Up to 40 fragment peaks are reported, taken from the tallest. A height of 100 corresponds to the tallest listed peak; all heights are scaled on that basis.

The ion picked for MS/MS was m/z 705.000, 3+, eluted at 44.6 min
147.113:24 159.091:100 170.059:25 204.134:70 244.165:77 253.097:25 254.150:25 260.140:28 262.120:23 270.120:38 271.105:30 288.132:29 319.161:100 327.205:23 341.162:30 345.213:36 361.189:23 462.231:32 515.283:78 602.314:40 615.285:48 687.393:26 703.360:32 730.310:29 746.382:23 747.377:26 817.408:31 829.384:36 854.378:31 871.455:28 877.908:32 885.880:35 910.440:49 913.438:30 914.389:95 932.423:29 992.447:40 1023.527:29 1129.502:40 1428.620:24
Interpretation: WTAPTKGEYFDNTSPVDGK (99%)
Chemical formula: C95H137N23O32 | Bond coverage: 12 of 18 | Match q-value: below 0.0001 | Neutral mass: 2111.978 Da
Assigned peaks:
147.113,y1
159.091,W immonium
204.134,y2
260.140,a2
270.120,b2-H2O
288.132,b2
319.161,y3
327.205,internal-PTK
341.162,b3-H2O
515.283,y5
602.314,y6
703.360,y7
817.408,y8
829.384,y15^2
877.908,y16^2
913.438,y17^2
932.423,y9
1428.620,y13
Probable second peptide in the scan: SSLGGSYGNYHYVDYNYR, charge 3, m/z 705.64; its peaks: y4 615.285, y5 730.310, y7 992.447, y8 1129.502

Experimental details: Source species: Maribacter sp. MAR_2009_72. Digest: trypsin. The fragmentation method was HCD, and the measurements were made on Q Exactive HF.